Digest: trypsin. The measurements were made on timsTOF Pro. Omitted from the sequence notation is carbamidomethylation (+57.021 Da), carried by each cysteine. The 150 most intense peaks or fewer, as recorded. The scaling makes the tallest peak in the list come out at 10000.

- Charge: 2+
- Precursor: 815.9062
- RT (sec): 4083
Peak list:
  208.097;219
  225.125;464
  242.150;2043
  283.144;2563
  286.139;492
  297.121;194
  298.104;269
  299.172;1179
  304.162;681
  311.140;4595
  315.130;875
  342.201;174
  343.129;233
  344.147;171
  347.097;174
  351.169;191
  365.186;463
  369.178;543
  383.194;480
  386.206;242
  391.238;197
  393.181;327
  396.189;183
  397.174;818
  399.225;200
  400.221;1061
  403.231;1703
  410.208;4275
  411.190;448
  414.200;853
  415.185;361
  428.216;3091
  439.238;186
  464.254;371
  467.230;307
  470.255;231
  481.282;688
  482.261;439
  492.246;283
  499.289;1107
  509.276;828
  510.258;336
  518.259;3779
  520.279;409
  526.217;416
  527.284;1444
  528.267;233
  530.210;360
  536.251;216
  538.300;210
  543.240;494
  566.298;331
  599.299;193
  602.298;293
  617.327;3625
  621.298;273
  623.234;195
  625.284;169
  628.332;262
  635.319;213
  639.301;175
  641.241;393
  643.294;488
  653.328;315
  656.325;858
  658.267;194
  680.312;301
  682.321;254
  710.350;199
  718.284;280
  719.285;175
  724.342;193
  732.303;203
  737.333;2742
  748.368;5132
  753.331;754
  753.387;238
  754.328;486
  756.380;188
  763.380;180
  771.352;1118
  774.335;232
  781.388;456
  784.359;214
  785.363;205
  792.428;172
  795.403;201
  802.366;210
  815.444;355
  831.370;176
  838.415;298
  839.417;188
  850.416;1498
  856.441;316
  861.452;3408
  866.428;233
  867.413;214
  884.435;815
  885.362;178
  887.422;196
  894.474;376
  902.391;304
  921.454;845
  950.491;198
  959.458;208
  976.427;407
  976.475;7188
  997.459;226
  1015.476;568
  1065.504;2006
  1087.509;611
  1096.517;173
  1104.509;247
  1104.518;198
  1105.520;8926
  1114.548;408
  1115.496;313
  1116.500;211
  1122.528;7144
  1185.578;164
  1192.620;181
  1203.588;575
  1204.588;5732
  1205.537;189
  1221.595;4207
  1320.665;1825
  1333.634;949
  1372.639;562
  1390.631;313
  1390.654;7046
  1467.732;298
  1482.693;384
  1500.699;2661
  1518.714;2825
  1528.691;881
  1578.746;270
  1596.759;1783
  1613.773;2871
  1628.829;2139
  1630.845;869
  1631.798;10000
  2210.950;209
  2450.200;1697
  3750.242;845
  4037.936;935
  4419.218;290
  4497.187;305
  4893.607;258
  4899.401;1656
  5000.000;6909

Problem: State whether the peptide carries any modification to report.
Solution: No modification to report.

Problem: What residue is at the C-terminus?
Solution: Lysine, K.

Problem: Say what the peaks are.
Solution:
- int. GAI, 242.150
- a2, 283.144
- int. GAIG, 299.172
- b2, 311.140
- y3, 391.238
- int. FVVG, 403.231
- b3, 410.208
- a4, 481.282
- b4, 509.276
- y4, 520.279
- a5, 538.300
- b5, 566.298
- y12-H2O++, 602.298
- b6-H2O, 635.319
- b6, 653.328
- y5, 680.312
- b7, 710.350
- y6, 737.333
- b8-H2O, 763.380
- b8, 781.388
- y7, 850.416
- b9, 894.474
- y8, 921.454
- y10, 1065.504
- y11-H2O, 1104.509
- y11, 1122.528
- y12-H2O, 1203.588
- y12, 1221.595
- y13, 1320.665
- y14, 1467.732

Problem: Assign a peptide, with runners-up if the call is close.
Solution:
- YFVVGSGAIGCEMLK: 99%